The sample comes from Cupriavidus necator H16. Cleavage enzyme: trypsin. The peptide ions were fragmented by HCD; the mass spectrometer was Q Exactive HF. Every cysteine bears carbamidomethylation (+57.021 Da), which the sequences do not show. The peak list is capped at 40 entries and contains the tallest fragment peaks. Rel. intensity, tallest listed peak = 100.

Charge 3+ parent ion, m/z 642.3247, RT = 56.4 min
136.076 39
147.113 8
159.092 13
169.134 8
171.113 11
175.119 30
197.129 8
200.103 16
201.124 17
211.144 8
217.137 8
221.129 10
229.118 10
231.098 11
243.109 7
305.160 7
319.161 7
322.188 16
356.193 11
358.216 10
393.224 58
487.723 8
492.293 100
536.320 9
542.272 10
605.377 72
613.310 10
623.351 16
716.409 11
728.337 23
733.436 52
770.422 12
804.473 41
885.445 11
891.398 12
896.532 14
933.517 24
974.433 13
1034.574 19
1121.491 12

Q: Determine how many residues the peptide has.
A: Number of residues: 17.

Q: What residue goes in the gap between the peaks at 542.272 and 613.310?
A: Subtraction gives 71.038, which matches the residue mass of alanine (A) (71.037).

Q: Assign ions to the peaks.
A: imm Y at 136.076; imm W at 159.092; b2 at 171.113; y1 at 175.119; int. AQ at 200.103; int. TE at 231.098; int. GGQ at 243.109; y2-NH3 at 305.160; y2 at 322.188; b4 at 356.193; y3 at 393.224; y4 at 492.293; b5 at 542.272; y5 at 605.377; b6 at 613.310; y6-NH3 at 716.409; b7 at 728.337; y6 at 733.436; y7 at 804.473; b8 at 891.398; y8 at 933.517; b9-H2O at 974.433; b10 at 1121.491

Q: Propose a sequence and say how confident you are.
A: IGGQWADYTEAQLVAFR
Estimated confidence: 0.99
Lower-ranked matches: -

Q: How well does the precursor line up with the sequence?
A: A theoretical m/z of 642.3232 puts the error at +2.3 ppm.

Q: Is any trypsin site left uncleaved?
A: No missed sites.

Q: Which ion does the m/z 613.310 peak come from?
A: At m/z 613.310: b6, corresponding to the first 6 residues (IGGQWA), charge 1+.

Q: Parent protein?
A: C-type cytochrome (H16_A3451, Q0K652), residues 170 to 186.